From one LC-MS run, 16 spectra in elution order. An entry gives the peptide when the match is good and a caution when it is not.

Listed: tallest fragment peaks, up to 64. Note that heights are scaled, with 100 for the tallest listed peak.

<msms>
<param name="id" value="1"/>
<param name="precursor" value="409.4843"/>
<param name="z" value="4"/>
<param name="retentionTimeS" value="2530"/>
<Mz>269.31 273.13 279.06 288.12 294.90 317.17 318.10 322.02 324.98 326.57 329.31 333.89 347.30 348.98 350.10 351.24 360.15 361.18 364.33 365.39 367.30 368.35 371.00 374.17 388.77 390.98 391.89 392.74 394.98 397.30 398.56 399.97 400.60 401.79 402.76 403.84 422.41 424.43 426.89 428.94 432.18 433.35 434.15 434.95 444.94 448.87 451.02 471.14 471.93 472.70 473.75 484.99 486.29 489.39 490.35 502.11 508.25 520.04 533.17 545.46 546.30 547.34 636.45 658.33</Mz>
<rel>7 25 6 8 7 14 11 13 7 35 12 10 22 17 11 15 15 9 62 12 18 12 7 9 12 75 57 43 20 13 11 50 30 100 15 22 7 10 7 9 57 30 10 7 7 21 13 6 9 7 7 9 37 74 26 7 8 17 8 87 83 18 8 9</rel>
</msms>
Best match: AGRHC[Carbamidomethyl]AVPQLIATLK
Certainty: medium, 80%
Close rivals: none of these (very low, 20%)
Fragment ions: 364.33 b10+++ | 422.41 b4 | 432.18 y4 | 489.39 b9++ | 545.46 y5 | 658.33 y6

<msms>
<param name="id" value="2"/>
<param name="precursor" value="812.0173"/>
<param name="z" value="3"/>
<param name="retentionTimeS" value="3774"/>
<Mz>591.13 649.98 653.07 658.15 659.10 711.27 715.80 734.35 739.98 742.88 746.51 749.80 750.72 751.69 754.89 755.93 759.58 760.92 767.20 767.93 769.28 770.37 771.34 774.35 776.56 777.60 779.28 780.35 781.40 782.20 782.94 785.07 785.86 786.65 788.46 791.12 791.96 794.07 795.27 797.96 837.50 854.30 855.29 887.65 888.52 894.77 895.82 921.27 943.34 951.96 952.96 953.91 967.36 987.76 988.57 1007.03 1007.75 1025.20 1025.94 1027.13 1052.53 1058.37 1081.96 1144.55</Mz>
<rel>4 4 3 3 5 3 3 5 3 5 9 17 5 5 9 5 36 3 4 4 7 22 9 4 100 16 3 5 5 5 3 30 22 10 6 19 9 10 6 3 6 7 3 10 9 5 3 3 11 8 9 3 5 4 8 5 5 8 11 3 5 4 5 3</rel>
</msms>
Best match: YHPC[Carbamidomethyl]FWIDGQYLC[Carbamidomethyl]C[Carbamidomethyl]SQTAK
Certainty: fairly high, 90%
Close rivals: none in contention
Chemical formula: C108H152N28O31S3
Fragment ions: 791.12 b12++ | 854.30 y7 | 855.29 y7 13C | 967.36 y8

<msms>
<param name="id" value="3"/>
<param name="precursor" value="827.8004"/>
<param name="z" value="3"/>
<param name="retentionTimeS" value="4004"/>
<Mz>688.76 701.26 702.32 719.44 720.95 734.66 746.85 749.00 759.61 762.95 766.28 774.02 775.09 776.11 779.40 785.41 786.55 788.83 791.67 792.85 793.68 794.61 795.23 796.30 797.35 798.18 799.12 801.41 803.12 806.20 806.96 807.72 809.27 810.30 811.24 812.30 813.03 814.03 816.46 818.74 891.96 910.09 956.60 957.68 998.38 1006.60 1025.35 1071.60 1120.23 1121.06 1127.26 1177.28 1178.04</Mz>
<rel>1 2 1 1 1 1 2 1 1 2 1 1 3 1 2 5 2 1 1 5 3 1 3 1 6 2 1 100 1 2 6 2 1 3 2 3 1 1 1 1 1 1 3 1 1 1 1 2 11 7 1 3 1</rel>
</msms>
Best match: KNPMVETLGTVLQLKQPLNTTR
Certainty: fairly high, 90%
Close rivals: none in contention
Chemical formula: C108H189N31O33S
Fragment ions: 701.26 y6 | 702.32 y6 13C | 956.60 y17++ | 1120.23 y20++ | 1177.28 y21++

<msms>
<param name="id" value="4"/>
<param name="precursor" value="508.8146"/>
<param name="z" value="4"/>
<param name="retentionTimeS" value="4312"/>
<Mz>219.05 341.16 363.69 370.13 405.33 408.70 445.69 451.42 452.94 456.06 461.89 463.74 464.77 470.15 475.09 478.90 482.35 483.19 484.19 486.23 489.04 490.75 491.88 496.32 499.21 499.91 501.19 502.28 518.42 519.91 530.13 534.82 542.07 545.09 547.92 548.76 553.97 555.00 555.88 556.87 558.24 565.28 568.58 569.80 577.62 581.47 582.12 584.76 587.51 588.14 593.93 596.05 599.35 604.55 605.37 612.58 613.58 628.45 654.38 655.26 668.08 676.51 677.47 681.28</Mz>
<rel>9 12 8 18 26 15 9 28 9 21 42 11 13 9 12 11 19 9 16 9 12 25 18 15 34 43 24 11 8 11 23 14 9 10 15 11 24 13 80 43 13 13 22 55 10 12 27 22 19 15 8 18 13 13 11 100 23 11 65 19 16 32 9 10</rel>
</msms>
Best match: KQLPDVQLLAQQLLLRR
Certainty: fairly high, 90%
Close rivals: none in contention
Chemical formula: C91H162N28O24
Fragment ions: 370.13 b3 | 461.89 b8++ | 499.21 y8++ | 518.42 b9++ | 553.97 b10++ | 555.88 y9++ | 612.58 y10++ | 676.51 y11++ | 681.28 b6

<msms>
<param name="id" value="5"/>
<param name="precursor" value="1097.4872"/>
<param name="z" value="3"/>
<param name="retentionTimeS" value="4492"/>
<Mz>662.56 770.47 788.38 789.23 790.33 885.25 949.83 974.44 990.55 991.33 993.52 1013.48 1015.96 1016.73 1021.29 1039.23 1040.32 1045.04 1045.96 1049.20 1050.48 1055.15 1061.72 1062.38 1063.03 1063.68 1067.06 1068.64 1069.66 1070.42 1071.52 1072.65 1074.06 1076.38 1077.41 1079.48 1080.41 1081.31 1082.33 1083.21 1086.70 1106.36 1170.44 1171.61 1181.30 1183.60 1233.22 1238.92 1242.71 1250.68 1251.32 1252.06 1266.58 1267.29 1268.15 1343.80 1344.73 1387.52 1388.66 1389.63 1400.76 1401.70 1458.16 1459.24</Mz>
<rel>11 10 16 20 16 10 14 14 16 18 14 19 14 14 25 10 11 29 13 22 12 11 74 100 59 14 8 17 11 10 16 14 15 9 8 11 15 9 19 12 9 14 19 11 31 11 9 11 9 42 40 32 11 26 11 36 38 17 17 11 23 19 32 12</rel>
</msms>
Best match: ASAFNNWC[Carbamidomethyl]ENAEEDLSEPVHC[Carbamidomethyl]VSLNEIR
Certainty: fairly high, 90%
Close rivals: none in contention
Chemical formula: C138H208N40O50S2
Fragment ions: 662.56 y11++ | 990.55 y8 | 1013.48 y17++ | 1049.20 y18++ | 1062.38 b9-H2O | 1080.41 b9 | 1081.31 b9 13C | 1106.36 y19++ | 1250.68 y21++ | 1343.80 y22++ | 1400.76 y23++

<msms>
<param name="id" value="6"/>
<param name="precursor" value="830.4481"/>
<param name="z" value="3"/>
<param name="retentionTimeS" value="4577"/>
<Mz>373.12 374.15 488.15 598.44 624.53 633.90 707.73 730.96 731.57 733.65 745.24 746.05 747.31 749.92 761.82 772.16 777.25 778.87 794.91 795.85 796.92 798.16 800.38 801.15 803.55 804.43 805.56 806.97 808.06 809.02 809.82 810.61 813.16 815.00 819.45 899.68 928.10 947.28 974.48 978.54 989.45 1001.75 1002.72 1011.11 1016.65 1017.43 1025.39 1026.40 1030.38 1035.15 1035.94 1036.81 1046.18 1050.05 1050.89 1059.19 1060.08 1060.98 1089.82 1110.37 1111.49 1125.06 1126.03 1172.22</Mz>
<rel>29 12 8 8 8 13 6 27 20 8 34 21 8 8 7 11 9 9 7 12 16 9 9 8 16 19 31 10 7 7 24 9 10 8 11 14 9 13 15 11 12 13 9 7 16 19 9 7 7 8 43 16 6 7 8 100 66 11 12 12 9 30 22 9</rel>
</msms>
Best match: SIRLPETIDLGALYLSMKDPEK
Certainty: fairly high, 90%
Close rivals: none in contention
Chemical formula: C111H185N27O35S
Fragment ions: 373.12 y3 | 488.15 y4 | 633.90 b12++ | 747.31 y6 | 772.16 b14++ | 1001.75 b18++ or y18-H2O++ | 1025.39 b9 | 1026.40 b9 13C | 1050.05 b19-H2O++ | 1059.19 b19++ | 1110.37 y9 | 1111.49 y9 13C | 1172.22 b21++

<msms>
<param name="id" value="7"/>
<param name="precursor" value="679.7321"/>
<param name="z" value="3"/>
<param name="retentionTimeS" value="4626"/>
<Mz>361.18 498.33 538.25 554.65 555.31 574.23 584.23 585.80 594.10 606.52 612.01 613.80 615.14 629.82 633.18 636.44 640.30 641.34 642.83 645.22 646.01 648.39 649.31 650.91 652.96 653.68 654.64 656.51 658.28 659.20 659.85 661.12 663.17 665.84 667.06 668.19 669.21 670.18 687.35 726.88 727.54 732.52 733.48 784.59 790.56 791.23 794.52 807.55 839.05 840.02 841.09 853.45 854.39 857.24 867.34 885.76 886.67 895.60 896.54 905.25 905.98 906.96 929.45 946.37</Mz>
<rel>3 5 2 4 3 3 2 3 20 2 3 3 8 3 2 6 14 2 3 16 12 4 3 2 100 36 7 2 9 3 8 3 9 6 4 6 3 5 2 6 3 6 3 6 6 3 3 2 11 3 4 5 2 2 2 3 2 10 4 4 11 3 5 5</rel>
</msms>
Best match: RELQNLIGAINQLNVLTK
Certainty: fairly high, 90%
Close rivals: none in contention
Chemical formula: C89H157N27O27
Fragment ions: 361.18 y3 | 687.35 y6 | 839.05 b15++ | 895.60 b16++ | 929.45 y8

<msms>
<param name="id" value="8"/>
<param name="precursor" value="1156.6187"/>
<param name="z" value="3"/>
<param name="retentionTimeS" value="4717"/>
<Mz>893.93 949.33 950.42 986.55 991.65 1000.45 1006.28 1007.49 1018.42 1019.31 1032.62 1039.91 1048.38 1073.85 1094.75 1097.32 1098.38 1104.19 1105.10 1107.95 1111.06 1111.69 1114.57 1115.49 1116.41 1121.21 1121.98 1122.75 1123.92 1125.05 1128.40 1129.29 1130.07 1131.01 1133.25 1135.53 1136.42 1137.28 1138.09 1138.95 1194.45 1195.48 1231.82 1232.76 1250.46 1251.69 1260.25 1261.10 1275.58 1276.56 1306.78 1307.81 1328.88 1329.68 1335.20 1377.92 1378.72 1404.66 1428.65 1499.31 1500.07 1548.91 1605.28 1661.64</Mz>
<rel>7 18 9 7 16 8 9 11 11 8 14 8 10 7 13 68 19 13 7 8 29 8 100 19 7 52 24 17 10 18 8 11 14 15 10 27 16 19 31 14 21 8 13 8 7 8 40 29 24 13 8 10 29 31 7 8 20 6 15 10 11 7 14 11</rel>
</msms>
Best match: GENLSLVVHGPGDIRLENYPIPELGPNDVLLK
Certainty: fairly high, 90%
Close rivals: none in contention
Chemical formula: C156H251N41O48
Fragment ions: 893.93 b17++ | 949.33 b9 | 950.42 b9 13C | 1006.28 b10 | 1032.62 b19++ or b29+++ | 1094.75 y30+++ | 1097.32 y10 or y19++ | 1107.95 b31+++ | 1138.09 b21++ | 1194.45 y11 | 1195.48 y11 13C | 1231.82 y22++ | 1250.46 b23++ | 1260.25 y23++ | 1275.58 b13 | 1276.56 b13 13C | 1328.88 y24++ | 1404.66 y13

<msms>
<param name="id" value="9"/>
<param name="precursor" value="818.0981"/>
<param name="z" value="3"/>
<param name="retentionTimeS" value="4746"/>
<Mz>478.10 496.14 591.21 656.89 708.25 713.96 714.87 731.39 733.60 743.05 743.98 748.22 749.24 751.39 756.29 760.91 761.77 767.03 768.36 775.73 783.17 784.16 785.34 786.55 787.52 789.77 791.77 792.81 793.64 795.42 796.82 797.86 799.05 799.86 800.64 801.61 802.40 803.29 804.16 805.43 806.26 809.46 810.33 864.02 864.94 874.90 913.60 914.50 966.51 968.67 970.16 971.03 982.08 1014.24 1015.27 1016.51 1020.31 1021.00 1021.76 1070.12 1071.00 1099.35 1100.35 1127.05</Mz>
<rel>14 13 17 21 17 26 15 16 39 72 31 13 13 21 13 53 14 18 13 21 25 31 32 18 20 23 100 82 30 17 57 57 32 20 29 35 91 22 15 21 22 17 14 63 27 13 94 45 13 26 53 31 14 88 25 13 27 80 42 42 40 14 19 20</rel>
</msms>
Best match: EAIVTLVELGDDWERTEVLHK
Certainty: high, 99%
Close rivals: none in contention
Chemical formula: C109H174N28O36
Fragment ions: 496.14 y4 or b5-H2O | 656.89 y10++ | 743.05 y12++ | 864.02 y14++ or b15++ | 913.60 y15++ | 968.67 b9 | 970.16 y16++ | 1021.00 y17++ | 1070.12 y18++ | 1127.05 y19++

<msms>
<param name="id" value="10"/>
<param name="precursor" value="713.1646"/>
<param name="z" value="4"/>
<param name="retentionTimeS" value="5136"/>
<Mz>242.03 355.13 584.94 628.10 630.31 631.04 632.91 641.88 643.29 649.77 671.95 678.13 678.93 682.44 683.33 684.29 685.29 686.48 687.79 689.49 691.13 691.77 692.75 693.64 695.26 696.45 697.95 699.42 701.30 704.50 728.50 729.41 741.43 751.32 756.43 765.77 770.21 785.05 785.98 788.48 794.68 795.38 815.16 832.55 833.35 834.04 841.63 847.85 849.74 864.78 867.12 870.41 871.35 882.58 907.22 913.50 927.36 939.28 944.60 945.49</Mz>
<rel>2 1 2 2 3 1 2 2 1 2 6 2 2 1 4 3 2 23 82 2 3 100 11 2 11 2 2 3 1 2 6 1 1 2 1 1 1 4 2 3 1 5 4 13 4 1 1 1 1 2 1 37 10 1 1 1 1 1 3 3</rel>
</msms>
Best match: LQILSLRDNDLISLPKEIGELTQLK
Certainty: fairly high, 90%
Close rivals: none in contention
Chemical formula: C127H221N33O40
Fragment ions: 584.94 b10++ | 728.50 y13++ | 785.05 y14++ | 788.48 y7 | 832.55 y15-H2O++ or y22+++ | 870.41 y23+++

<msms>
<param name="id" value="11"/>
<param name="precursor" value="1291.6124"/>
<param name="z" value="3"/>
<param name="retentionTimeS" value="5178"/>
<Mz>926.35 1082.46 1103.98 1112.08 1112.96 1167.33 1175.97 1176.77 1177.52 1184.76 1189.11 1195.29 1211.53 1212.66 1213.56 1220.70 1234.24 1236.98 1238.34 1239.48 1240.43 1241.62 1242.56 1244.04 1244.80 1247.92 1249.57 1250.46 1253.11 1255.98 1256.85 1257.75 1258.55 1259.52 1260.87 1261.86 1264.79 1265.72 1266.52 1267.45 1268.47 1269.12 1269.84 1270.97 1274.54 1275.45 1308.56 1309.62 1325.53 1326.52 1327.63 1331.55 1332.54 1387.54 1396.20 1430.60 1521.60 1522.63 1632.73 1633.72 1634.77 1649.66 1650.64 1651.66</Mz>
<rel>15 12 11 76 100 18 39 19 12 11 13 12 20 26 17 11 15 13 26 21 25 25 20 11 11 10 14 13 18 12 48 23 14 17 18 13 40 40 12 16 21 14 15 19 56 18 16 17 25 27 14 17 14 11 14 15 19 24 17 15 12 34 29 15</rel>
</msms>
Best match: ELETVRELLENPVQPINDM[Oxidation]SYFGC[Carbamidomethyl]LDSVMENSK
Certainty: low, 40%
Close rivals: QLETVRELLENPVQPINDM[Oxidation]SYFGC[Carbamidomethyl]LDSVMENSK with an M+1 precursor (very low, 30%); ELETVRELLENPVQPINDMSYFGC[Carbamidomethyl]LDSVM[Oxidation]ENSK (very low, 20%)
Fragment ions (top candidate): 1112.08 y19++ | 1175.97 y20++ | 1244.04 b21++ | 1274.54 y22++ | 1308.56 b11-H2O or b22-H2O++ | 1326.52 b11 | 1327.63 b11 13C | 1522.63 b13 | 1632.73 b14-H2O | 1633.72 b14-H2O 13C

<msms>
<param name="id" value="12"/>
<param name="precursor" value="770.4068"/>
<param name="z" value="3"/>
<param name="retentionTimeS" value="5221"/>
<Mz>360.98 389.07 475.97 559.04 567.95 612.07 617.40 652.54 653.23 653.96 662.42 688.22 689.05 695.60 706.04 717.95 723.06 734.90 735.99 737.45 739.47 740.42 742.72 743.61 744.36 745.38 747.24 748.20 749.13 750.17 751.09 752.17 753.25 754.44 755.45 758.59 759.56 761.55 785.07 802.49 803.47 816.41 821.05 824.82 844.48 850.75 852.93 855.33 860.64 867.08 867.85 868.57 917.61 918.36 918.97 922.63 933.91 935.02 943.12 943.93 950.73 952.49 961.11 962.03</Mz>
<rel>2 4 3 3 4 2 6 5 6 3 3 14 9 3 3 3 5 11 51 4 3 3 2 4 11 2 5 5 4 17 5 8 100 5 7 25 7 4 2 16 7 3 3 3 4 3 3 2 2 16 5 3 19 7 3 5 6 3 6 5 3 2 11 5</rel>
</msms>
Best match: [Gln->pyro-Glu]-QNYSTEVEAAVNRLVNLHLR
Certainty: high, 99%
Close rivals: none in contention
Chemical formula: C100H161N31O32
Fragment ions: 389.07 b3 | 688.22 b6-H2O or y12++ | 744.36 y13-H2O++ or y13-NH3++ | 753.25 y13++ | 802.49 y14++ | 867.08 y15++ | 917.61 y16++ | 961.11 y17++

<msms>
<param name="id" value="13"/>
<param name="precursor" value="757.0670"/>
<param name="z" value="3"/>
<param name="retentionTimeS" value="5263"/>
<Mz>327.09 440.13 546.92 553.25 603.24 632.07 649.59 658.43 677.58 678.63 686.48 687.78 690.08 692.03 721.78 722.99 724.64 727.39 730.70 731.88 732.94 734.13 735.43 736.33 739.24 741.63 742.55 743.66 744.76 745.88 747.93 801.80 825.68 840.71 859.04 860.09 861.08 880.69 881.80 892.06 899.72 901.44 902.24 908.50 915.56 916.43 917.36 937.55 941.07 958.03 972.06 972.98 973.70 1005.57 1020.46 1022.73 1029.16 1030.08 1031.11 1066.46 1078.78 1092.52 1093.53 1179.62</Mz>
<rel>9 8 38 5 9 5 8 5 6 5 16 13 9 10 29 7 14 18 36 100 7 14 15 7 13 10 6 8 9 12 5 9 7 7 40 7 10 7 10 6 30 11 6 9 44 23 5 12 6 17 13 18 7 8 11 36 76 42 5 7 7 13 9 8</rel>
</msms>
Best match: IVNLLNDLYTRFDTLTDSR
Certainty: high, 99%
Close rivals: none in contention
Chemical formula: C100H161N27O33
Fragment ions: 327.09 b3 | 440.13 b4 | 546.92 y9-H2O++ | 553.25 b5 | 649.59 b11-H2O++ or b6-H2O | 658.43 b11++ | 686.48 y17+++ | 687.78 y11++ | 731.88 b12++ | 735.43 y12-H2O++ | 744.76 y12++ | 801.80 y13++ | 859.04 y14++ | 915.56 y15++ | 972.06 y16++ | 1029.16 y17++ | 1078.78 y18++

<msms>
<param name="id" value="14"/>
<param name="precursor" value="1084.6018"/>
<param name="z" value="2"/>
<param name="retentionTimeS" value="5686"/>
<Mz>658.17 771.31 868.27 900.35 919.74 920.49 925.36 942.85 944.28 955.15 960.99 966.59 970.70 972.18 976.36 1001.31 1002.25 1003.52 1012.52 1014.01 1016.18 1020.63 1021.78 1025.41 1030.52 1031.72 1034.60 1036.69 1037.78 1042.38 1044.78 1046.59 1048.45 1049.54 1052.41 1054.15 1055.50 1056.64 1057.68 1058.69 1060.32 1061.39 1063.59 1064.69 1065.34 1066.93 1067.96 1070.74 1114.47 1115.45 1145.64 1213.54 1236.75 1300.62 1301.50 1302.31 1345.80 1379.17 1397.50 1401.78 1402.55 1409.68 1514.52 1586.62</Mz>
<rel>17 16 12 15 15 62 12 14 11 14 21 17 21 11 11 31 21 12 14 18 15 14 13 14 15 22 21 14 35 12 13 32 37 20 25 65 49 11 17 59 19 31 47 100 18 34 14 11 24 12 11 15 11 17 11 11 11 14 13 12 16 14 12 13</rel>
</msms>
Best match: ISEPGVALTSVLTELQQNLR
Certainty: high, 99%
Close rivals: none in contention
Chemical formula: C94H162N26O32
Fragment ions: 658.17 y5 | 771.31 y6 | 868.27 b9 | 900.35 y7 | 920.49 y17++ | 955.15 b10 | 1001.31 y8 | 1002.25 y8 13C | 1114.47 y9 | 1115.45 y9 13C | 1213.54 y10 | 1300.62 y11 | 1301.50 y11 13C | 1397.50 b14 | 1401.78 y12 | 1514.52 y13

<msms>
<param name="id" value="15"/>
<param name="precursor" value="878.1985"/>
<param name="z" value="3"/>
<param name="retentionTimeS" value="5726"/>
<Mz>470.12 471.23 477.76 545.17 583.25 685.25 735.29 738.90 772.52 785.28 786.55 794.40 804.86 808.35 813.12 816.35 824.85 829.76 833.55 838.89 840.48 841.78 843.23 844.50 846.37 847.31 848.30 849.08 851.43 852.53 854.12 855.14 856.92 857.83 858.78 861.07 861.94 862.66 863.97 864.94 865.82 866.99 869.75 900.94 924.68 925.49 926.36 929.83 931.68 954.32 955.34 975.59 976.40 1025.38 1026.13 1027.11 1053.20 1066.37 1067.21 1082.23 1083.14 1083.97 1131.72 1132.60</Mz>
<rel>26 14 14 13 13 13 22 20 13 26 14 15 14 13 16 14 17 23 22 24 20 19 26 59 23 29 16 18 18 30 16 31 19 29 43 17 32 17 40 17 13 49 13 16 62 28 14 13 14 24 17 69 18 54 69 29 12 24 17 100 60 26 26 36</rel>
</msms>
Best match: SGLLVLTTPLATLAARLPPILTSASR
Certainty: fairly high, 85%
Close rivals: none of these (very low, 15%)
Chemical formula: C119H210N32O34
Fragment ions: 470.12 b5 | 583.25 b6 | 785.28 b8 | 844.50 y8 | 846.37 b17++ | 924.68 y18++ | 1025.38 y20++ | 1066.37 b11 | 1067.21 b11 13C | 1082.23 y21++ | 1131.72 y22++

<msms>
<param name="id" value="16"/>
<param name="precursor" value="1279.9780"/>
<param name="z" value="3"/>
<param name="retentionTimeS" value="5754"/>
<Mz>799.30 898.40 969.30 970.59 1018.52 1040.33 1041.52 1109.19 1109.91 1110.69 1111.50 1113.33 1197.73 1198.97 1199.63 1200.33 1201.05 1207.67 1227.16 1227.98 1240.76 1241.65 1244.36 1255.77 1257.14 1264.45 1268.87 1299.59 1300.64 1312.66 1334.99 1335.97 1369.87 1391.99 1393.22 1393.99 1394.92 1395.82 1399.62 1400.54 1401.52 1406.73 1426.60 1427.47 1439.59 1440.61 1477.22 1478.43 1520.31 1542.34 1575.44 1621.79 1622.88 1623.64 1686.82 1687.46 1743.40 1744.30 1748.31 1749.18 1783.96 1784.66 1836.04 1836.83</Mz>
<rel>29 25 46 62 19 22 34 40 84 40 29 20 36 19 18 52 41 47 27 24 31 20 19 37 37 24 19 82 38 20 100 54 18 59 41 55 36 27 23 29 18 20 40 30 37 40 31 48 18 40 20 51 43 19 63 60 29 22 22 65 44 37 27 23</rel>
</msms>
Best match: APGQLEC[Carbamidomethyl]ETAIAALNSC[Carbamidomethyl]LRDLDQASLAAVSQQLAPR
Certainty: fairly high, 90%
Close rivals: none in contention
Chemical formula: C160H269N49O56S2
Fragment ions: 799.30 y7 | 898.40 y8 | 1040.33 b10-NH3 or y10 | 1200.33 b22++ | 1240.76 y12 | 1264.45 b23++ | 1299.59 b24++ or y24++ | 1312.66 b13 | 1334.99 y25++ | 1399.62 b26++ | 1439.59 y14 | 1440.61 y14 13C | 1477.22 y28++ | 1520.31 b29++ | 1621.79 y30++ | 1686.82 y31++ | 1748.31 b33++ | 1783.96 b34++

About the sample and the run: Digestion of the proteins employed trypsin. Frag. method: CID. Fragment m/z values are accurate only to about 0.5.